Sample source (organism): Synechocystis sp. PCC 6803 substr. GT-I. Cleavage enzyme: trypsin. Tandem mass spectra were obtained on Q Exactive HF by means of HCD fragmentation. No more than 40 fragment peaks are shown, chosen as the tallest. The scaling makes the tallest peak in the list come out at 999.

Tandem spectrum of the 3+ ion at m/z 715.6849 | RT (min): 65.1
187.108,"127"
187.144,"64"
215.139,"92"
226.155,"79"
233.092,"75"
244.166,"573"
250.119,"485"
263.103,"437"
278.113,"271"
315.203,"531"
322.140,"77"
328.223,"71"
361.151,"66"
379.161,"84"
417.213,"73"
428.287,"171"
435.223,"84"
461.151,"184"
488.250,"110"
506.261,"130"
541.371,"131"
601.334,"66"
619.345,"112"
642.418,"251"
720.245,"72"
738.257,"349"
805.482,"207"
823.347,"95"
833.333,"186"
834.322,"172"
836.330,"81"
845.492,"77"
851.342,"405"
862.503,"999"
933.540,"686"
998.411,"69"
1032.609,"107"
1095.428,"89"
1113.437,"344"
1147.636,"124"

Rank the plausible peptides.
NYTEDDIFDVAGYTLIAPK
Probability: 99%

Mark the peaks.
  244.166 y2
  315.203 y3
  428.287 y4
  541.371 y5
  642.418 y6
  805.482 y7
  862.503 y8
  933.540 y9
  1032.609 y10
  1147.636 y11
  278.113 b2
  379.161 b3
  738.257 b6
  851.342 b7
  998.411 b8
  1113.437 b9
  226.155 y2-H2O
  361.151 b3-H2O
  720.245 b6-H2O
  833.333 b7-H2O
  834.322 b7-NH3
  1095.428 b9-H2O
  250.119 a2
  823.347 a7
  187.144 int. TL-CO
  215.139 int. TL
  263.103 int. FD
  322.140 int. GYT
  328.223 int. TLI
  435.223 int. GYTL
  461.151 int. TEDD

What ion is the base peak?
You are looking at y8 at m/z 862.503, which corresponds to the last 8 residues (GYTLIAPK), charge 1+.